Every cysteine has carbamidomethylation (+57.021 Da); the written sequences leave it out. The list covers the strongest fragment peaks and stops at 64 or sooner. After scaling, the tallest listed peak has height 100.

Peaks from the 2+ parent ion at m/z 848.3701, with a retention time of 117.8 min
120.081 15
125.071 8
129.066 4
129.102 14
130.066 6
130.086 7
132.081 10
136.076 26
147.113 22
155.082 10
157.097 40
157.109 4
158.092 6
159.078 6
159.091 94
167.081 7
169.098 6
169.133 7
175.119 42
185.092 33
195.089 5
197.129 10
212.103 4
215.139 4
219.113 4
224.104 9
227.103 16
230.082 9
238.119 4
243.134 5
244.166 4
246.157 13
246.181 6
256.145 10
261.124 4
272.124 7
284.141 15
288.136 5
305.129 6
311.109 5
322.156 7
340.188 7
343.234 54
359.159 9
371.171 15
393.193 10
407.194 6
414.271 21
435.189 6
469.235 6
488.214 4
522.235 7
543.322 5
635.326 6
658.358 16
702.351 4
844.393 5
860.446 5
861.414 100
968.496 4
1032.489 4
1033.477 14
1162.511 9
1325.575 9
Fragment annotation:
mz,ion
175.119,y1 +R
393.193,y3 +SM
522.235,y4 +E
635.326,y5 +L
861.414,y7 +PE
1033.477,y9 +GD
1162.511,y10 +E
1325.575,y11 +Y
185.092,b2 +SP
371.171,b3 +W
157.109,y1-18
158.092,y1-17
844.393,y7-17
167.081,b2-18
157.097,a2
215.139,int(EL-28)
227.103,int(PE)
243.134,int(EL)
256.145,int(PW-28)
284.141,int(PW)
340.188,int(PEL)
136.076,imm. Y
159.091,imm. W
Proposed peptides:
  SPWYEGDPELESMR: 99%
Chemical formula: C74H106N18O26S
Monoisotopic mass: 1694.7246 Da
Precursor mass error: +0.6 ppm
Protein: Flagellar associated protein (CHLRE_03g145387v5, A0A2K3DV98)
Residues: 49-62
Stretches of unproven order: S1-P2, G6-D7, P8-E9, S12-M13

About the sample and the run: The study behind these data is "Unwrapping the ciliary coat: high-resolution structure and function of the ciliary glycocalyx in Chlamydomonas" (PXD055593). Sample species: Chlamydomonas reinhardtii. Sample details: strain: M32; genotype: wild type; material: isolated cilia. The protease here was trypsin. The instrument in this experiment was Q Exactive HF; ions were fragmented by HCD.